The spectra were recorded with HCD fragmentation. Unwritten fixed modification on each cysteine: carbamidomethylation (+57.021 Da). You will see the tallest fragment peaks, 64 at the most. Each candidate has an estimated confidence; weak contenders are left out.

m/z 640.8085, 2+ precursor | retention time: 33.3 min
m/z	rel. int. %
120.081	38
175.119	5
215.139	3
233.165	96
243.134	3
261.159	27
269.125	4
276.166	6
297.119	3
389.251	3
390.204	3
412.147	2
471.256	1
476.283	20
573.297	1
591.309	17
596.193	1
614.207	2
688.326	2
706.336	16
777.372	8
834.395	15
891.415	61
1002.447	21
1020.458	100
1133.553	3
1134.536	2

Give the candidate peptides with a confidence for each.
- FIEGGADDSITR, probability 99%

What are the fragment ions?
Imm-F 120.081 | y1 175.119 | int. IT 215.139 | a2 233.165 | int. IE 243.134 | b2 261.159 | y2 276.166 | y3 389.251 | b3 390.204 | y4 476.283 | y5-H2O 573.297 | y5 591.309 | y6-H2O 688.326 | y6 706.336 | y7 777.372 | y8 834.395 | y9 891.415 | y10-H2O 1002.447 | y10 1020.458 | y11 1133.553